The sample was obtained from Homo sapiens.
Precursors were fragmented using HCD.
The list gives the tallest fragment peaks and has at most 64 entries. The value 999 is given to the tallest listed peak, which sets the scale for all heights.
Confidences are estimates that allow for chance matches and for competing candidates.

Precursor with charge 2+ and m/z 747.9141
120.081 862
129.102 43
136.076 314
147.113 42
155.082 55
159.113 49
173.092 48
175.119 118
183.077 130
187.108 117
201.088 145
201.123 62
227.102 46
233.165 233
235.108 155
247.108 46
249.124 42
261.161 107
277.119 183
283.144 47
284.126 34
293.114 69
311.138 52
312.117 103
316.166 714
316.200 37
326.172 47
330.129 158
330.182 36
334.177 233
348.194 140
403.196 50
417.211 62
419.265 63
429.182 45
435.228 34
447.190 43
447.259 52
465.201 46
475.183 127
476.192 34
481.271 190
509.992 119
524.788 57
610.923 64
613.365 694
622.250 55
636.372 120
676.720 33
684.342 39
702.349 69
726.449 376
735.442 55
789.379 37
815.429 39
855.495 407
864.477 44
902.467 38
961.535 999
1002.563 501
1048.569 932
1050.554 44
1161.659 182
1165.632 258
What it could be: {"VSFISPEVTQFIK": "99%"}
Monoisotopic mass: 1493.8130 Da | Bonds covered: 8 of 12 | Taxon: Homo sapiens | Observed mass: 1493.814 Da
Fragment matches:
120.081 862 Imm-F
129.102 43 y1-H2O
136.076 314 n/a
147.113 42 y1
155.082 55 n/a
159.113 49 a2
173.092 48 n/a
175.119 118 n/a
183.077 130 n/a
187.108 117 b2
201.088 145 n/a
201.123 62 internal IS
227.102 46 internal PE
233.165 233 internal FI-CO
235.108 155 internal SF
247.108 46 n/a
249.124 42 n/a
261.161 107 internal FI
277.119 183 n/a
283.144 47 n/a
284.126 34 n/a
293.114 69 n/a
311.138 52 n/a
312.117 103 n/a
316.166 714 b3-H2O
316.200 37 n/a
326.172 47 internal PEV
330.129 158 n/a
330.182 36 internal SFI-H2O
334.177 233 b3
348.194 140 internal SFI
403.196 50 n/a
417.211 62 n/a
419.265 63 a4
429.182 45 n/a
435.228 34 internal SFIS
447.190 43 n/a
447.259 52 b4
465.201 46 n/a
475.183 127 n/a
476.192 34 n/a
481.271 190 y8++
509.992 119 n/a
524.788 57 y9++
610.923 64 n/a
613.365 694 n/a
622.250 55 n/a
636.372 120 y5
676.720 33 n/a
684.342 39 n/a
702.349 69 internal PEVTQF
726.449 376 n/a
735.442 55 y6
789.379 37 n/a
815.429 39 n/a
855.495 407 n/a
864.477 44 y7
902.467 38 n/a
961.535 999 y8
1002.563 501 n/a
1048.569 932 y9
1050.554 44 n/a
1161.659 182 y10
1165.632 258 n/a